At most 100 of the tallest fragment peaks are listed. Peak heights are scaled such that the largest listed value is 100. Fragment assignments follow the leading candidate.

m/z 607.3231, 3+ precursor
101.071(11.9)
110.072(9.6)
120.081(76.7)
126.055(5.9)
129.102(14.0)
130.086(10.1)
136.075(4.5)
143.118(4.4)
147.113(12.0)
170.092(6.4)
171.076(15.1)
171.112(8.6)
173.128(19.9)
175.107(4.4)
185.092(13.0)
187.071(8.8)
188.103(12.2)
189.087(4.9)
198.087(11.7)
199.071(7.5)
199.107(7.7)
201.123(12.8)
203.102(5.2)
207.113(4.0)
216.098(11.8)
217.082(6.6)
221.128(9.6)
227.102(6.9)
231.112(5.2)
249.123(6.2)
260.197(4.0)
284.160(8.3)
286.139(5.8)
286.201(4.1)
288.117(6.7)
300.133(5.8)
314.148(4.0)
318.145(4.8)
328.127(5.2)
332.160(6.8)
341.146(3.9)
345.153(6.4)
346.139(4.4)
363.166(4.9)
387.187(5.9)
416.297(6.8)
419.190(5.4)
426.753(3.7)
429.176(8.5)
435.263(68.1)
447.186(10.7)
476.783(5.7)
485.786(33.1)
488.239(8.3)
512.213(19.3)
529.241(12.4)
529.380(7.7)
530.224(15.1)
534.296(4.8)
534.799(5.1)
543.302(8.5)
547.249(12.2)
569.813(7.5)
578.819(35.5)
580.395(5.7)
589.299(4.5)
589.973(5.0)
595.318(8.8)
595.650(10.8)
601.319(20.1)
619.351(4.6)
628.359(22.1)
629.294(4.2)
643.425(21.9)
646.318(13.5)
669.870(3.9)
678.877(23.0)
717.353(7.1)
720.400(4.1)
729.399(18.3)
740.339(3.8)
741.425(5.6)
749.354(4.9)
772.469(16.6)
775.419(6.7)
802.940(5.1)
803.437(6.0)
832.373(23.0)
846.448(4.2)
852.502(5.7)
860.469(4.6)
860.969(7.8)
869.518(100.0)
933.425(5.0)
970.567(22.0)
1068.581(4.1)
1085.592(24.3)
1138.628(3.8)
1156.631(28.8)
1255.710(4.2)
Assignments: {"y1 +K": 147.113, "y2 +L": 260.197, "y3 +R": 416.297, "y4 +L": 529.380, "y5 +N": 643.425, "y6 +E": 772.469, "y7 +P": 869.518, "y7(2+)": 435.263, "y8 +T": 970.567, "y8(2+)": 485.786, "y9 +D": 1085.592, "y9(2+)": 543.302, "y10 +A": 1156.631, "y10(2+)": 578.819, "y11 +V": 1255.710, "y11(2+)": 628.359, "y12(2+) +T": 678.877, "y13(2+) +T": 729.399, "y14(2+) +F": 802.940, "y15(2+) +S": 846.448, "b2 +QS": 216.098, "b3 +F": 363.166, "y1-H2O": 129.102, "y1-NH3": 130.086, "y7-NH3(2+)": 426.753, "y8-H2O(2+)": 476.783, "y9-H2O(2+)": 534.296, "y10-H2O": 1138.628, "y10-H2O(2+)": 569.813, "y11-H2O(2+)": 619.351, "y12-H2O(2+)": 669.870, "y13-H2O(2+)": 720.400, "b2-H2O": 198.087, "b2-NH3": 199.071, "b3-H2O": 345.153, "b3-NH3": 346.139, "b4-NH3": 447.186, "b5-H2O": 547.249, "b6-H2O": 646.318, "b7-H2O": 717.353, "b9-H2O": 933.425, "a1": 101.071, "a2": 188.103, "parent-H2O(3+)": 601.319, "internal VA-CO": 143.118, "internal VA": 171.112, "internal TV-CO": 173.128, "internal TT-CO": 175.107, "internal TT-H2O": 185.092, "internal AD": 187.071, "internal DT-CO": 189.087, "internal TP": 199.107, "internal TV": 201.123, "internal TT": 203.102, "internal DT": 217.082, "internal FT-CO": 221.128, "internal PE": 227.102, "internal FT-H2O": 231.112, "internal FT": 249.123, "internal VAD": 286.139, "internal ADT": 288.117, "internal PEN": 341.146, "internal TVAD": 387.187, "Imm-F": 120.081, "y9-H2O(2+) iso1": 534.799, "y14(2+) iso1": 803.437}
Peptide: QSFTTVADTPENLRLK
ID confidence: almost certain
Elemental formula: C79H130N22O27
Mass error: -0.1 ppm
Backbone bonds with an ion: 15 of 15
Organism: Homo sapiens

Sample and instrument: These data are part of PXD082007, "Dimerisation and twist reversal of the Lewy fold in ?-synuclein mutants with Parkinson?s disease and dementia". The sample under study is from Homo sapiens. Proteins were proteolysed with trypsin. Fragmentation | HCD.